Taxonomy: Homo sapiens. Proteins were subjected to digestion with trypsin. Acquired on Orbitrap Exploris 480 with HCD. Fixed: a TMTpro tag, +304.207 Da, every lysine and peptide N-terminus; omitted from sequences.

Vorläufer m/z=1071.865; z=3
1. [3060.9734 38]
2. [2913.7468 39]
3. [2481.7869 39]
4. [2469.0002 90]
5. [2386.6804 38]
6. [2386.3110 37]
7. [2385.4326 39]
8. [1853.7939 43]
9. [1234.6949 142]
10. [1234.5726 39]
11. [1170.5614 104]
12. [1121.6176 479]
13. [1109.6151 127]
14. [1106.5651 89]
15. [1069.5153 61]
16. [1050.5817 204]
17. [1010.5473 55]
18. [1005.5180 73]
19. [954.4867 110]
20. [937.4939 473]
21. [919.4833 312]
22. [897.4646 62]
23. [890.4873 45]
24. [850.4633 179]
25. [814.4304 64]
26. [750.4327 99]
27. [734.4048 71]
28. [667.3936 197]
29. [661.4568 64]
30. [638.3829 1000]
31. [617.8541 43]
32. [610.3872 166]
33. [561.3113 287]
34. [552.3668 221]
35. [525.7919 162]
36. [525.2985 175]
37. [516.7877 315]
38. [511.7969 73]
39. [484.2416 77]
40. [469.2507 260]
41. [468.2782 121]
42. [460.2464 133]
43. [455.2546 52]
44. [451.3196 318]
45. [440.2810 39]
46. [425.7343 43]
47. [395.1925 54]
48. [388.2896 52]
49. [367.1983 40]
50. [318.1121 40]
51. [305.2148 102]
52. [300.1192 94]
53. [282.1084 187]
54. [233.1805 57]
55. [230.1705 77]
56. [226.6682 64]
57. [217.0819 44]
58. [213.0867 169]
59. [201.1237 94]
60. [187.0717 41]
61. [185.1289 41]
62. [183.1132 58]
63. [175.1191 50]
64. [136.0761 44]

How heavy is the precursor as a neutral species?
3212.573 Da, which is the difference m/z − 1.00728 multiplied by 3.

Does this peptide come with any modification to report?
Yes, oxidation on M20 and oxidation on M21.

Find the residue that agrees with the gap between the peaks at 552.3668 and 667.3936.
Delta = 115.0268; match: aspartate (D) (residue mass 115.0269).

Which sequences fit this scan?
YGLPDSLAILSEMGEVTDGM(+15.99)M(+15.99)DTK, 0.85; YGLPDSLAILSEM(+15.99)GEVTDGMM(+15.99)DTK, 0.10
The doubt is over which residue is modified.

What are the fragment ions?
451.3196 y1 | 552.3668 y2 | 667.3936 y3 | 814.4304 y4 | 468.2782 b1 | 525.2985 b2 | 638.3829 b3 | 850.4633 b5 | 937.4939 b6 | 1050.5817 b7 | 1121.6176 b8 | 1234.6949 b9 | 750.4327 y4-CH4SO | 897.4646 y5-CH4SO | 954.4867 y6-CH4SO | 1069.5153 y7-CH4SO | 1170.5614 y8-CH4SO | 919.4833 b6-H2O | 440.2810 a1 | 610.3872 a3 | 183.1132 int. SL-H2O | 185.1289 int. LA | 187.0717 int. GE | 201.1237 int. SL | 213.0867 int. PD | 217.0819 int. SE | 282.1084 int. PDS-H2O | 300.1192 int. PDS | 318.1121 int. EMG | 484.2416 int. PDSLA | 136.0761 Imm-Y | 305.2148 whole tag